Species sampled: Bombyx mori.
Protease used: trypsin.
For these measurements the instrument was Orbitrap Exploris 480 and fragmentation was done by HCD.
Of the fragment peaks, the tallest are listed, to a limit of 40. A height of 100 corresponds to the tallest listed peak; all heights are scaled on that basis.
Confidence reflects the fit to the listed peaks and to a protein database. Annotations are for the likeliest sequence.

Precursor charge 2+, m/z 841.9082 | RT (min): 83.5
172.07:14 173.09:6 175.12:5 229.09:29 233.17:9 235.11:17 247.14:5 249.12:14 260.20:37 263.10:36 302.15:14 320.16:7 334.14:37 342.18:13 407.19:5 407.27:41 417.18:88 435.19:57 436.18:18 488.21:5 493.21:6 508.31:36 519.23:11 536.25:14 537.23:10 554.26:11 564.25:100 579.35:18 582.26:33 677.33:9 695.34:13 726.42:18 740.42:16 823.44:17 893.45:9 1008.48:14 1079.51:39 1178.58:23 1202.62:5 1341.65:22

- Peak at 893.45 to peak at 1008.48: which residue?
  The gap equals 115.03 and corresponds to aspartate (D), which has a residue mass of 115.03.

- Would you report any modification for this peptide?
  The answer is no.

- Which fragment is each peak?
  b2 172.07; y1 175.12; b3 229.09; b4 342.18; b5-NH3 488.21; y8 893.45; y9 1008.48; y10 1079.51; y11 1178.58; y12 1341.65

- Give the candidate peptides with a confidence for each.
  NGGLYVADEVQTGFGR
P(correct): 99%

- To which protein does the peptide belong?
  Alanine--glyoxylate aminotransferase 2, mitochondrial (A0A8R1WNA8), residues 284 to 299; number of other genes with the same peptide: 1.

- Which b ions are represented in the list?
  b2, b3 and b4.

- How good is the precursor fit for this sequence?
  Error -2.5 ppm vs. calculated m/z 841.9103.

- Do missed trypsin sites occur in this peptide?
  Missed cleavages: none.